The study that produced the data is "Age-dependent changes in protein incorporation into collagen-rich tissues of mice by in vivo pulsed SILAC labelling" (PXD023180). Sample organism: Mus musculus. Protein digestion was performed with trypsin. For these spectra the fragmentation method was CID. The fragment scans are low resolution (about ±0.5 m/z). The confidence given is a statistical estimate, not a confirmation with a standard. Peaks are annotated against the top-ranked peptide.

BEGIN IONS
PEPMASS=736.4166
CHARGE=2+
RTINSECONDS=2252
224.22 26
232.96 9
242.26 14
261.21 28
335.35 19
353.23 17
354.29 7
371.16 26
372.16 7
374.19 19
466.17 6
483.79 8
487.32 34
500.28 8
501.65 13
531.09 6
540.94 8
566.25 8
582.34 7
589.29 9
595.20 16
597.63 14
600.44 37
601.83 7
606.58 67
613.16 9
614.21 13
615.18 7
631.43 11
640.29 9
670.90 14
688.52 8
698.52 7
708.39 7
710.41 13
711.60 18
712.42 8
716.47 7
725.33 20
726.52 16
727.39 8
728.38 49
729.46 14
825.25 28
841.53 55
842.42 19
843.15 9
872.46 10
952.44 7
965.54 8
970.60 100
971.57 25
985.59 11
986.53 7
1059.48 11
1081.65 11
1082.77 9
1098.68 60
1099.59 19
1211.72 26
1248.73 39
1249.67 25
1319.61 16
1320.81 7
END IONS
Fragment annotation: 224.22 is y2 +AK[Label:13C(6)] | 353.23 is y3 +E | 487.32 is y4 +K[Label:13C(6)] | 600.44 is y5 +L | 728.38 is y6 +Q | 841.53 is y7 +I | 970.60 is y8 +E | 1098.68 is y9 +Q | 1211.72 is y10 +I | 606.58 is y10^2+ | 670.90 is y11^2+ +E | 261.21 is b2 +ME | 374.19 is b3 +I | 631.43 is b5 +QE | 872.46 is b7 +IQ | 985.59 is b8 +L | 1248.73 is b10 +K[Label:13C(6)]E | 1319.61 is b11 +A | 582.34 is y5-H2O | 1081.65 is y9-NH3 | 540.94 is y9-H2O^2+ | 614.21 is b5-NH3 | 716.47 is a6 | 615.18 is b5-NH3 isotope | 729.46 is y6 isotope | 842.42 is y7 isotope | 971.57 is y8 isotope | 986.53 is b8 isotope | 1082.77 is y9-NH3 isotope | 1099.59 is y9 isotope | 1249.67 is b10 isotope | 1320.81 is b11 isotope
Sequences that fit:
  MEIQEIQLK[Label:13C(6)]EAK[Label:13C(6)] - 0.80
  MELQEIQLK[Label:13C(6)]EAK[Label:13C(6)] - 0.20
I/L variants: identical fragment masses.